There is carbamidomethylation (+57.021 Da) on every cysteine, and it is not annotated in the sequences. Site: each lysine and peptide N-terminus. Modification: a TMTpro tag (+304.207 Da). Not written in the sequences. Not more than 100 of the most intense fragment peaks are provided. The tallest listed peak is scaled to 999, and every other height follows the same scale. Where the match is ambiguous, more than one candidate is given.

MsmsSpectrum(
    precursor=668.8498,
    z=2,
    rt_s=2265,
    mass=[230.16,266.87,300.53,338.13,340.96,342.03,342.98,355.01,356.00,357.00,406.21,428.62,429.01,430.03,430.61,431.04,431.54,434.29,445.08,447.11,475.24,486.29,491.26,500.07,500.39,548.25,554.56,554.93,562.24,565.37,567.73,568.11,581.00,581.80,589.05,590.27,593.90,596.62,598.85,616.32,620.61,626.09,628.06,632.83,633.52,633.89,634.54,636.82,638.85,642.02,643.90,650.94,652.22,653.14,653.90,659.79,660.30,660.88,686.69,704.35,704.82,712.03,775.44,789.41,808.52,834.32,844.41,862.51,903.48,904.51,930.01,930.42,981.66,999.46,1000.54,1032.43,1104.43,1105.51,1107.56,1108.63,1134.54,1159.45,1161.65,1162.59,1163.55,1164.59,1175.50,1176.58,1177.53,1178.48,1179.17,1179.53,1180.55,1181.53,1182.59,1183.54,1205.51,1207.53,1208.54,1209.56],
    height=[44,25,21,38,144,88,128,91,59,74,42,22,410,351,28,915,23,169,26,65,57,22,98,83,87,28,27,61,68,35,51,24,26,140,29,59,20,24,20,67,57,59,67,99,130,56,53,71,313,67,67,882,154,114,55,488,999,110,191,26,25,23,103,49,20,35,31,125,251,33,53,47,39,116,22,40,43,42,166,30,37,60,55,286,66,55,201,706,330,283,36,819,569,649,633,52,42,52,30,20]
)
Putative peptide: ENNLSHYR, confident
Chemical formula: C51[13C]7H90N16[15N]2O18
Theoretical neutral mass: 1335.6856 Da
Bonds covered: 6 of 7
From protein: Phosphatase (KY5_2911, A0A291Q8A0)
Precursor neutral mass: 1335.685 Da
Order not shown by the fragments: N3-L4
Fragment matches:
a1	406.21
b1	434.29
y3	475.24
b6^2	500.39
b2	548.25
y4	562.24
b7^2	581.80
parent-18^2	660.30
b4	775.44
y6	789.41
b5-18	844.41
b5	862.51
y7	903.48
y7 isotope	904.51
b6-18	981.66
b6	999.46
b6 isotope	1000.54
b7	1162.59
b7 isotope	1163.55

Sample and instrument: Taxon: Streptomyces formicae. Sample conditions: material: whole-cell biomass; medium: SFM agar; time: 5 days growth. Enzyme: trypsin. Instrument: Orbitrap Eclipse, CID. The fragment scans are low resolution (about ±0.5 m/z).